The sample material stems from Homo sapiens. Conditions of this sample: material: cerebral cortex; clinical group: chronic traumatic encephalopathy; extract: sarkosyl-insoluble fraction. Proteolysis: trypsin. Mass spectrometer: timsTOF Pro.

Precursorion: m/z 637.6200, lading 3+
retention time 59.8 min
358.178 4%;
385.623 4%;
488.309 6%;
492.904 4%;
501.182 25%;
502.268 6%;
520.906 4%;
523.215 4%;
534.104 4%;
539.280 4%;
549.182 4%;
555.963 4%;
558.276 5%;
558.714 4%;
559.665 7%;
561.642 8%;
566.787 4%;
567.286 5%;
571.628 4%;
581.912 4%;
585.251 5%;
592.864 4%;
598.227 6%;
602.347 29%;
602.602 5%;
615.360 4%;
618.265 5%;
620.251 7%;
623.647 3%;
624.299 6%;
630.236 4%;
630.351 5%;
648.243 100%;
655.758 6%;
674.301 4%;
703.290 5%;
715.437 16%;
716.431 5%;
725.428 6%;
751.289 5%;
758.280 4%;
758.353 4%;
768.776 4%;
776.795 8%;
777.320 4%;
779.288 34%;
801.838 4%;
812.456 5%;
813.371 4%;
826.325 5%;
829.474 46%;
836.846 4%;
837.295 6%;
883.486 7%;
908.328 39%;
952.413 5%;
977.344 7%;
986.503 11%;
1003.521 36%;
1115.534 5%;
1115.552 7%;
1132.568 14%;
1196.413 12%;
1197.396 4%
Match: HM[Oxidation]SEFMEC[Propionamide]NLNELVK
Conf.: 0.99
Modified residues: oxidation on M2 and propionamide on C8
Chemical formula: C80H127N21O27S3
Share of listed intensity explained: 69%
Cleavages seen: 9 of 14
Measured neutral mass: 1909.838 Da
Peak assignments:
358.178 4% ?;
385.623 4% ?;
488.309 6% y4;
492.904 4% ?;
501.182 25% b4;
502.268 6% y8++;
520.906 4% ?;
523.215 4% ?;
534.104 4% ?;
539.280 4% ?;
549.182 4% internal-MEC[Propionamide]N;
555.963 4% ?;
558.276 5% y9-NH3++;
558.714 4% ?;
559.665 7% ?;
561.642 8% ?;
566.787 4% y9++;
567.286 5% y9++ isotope;
571.628 4% ?;
581.912 4% ?;
585.251 5% ?;
592.864 4% ?;
598.227 6% ?;
602.347 29% y5;
602.602 5% ?;
615.360 4% ?;
618.265 5% ?;
620.251 7% a5;
623.647 3% ?;
624.299 6% ?;
630.236 4% b5-H2O;
630.351 5% ?;
648.243 100% b5;
655.758 6% ?;
674.301 4% ?;
703.290 5% ?;
715.437 16% y6;
716.431 5% ?;
725.428 6% ?;
751.289 5% a6;
758.280 4% ?;
758.353 4% ?;
768.776 4% ?;
776.795 8% b12++;
777.320 4% ?;
779.288 34% b6;
801.838 4% ?;
812.456 5% y7-NH3;
813.371 4% ?;
826.325 5% ?;
829.474 46% y7;
836.846 4% ?;
837.295 6% ?;
883.486 7% ?;
908.328 39% b7;
952.413 5% ?;
977.344 7% ?;
986.503 11% y8-NH3;
1003.521 36% y8;
1115.534 5% y9-NH3;
1115.552 7% ?;
1132.568 14% y9;
1196.413 12% b9;
1197.396 4% ?